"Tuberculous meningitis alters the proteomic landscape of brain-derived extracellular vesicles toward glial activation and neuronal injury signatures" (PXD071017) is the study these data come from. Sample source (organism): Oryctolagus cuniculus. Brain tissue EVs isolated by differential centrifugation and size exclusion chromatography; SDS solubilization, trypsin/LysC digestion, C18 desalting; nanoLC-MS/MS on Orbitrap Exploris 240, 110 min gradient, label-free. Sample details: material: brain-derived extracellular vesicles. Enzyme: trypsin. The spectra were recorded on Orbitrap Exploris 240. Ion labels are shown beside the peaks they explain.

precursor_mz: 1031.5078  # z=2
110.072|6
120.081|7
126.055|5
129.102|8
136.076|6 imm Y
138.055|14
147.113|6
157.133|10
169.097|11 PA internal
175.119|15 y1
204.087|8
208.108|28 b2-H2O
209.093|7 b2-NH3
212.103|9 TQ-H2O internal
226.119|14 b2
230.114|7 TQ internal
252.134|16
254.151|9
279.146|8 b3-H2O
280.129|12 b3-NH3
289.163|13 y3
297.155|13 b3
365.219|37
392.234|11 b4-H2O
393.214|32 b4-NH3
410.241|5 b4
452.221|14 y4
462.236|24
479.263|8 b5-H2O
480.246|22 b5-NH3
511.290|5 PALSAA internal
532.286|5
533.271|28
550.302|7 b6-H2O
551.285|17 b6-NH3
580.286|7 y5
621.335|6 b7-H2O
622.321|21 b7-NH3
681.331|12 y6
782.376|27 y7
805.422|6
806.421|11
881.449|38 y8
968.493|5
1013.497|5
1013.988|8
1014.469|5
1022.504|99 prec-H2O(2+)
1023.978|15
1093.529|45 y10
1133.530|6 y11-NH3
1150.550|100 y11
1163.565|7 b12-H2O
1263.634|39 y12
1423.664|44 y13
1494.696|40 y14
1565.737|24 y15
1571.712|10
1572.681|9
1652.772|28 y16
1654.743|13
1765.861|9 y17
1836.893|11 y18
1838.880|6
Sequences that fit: {"QPALSAAC(+57.02)LGPDVTTQYGGR": "99%"}
Modified residues: carbamidomethylation on C8; Error: +3.0 ppm; Explained intensity: 75%; From protein: Acylamino-acid-releasing enzyme (APEH, P25154); Location: 23-42; Measured neutral mass: 2061.001 Da; Stretches of unproven order: Q1-P2, P11-D12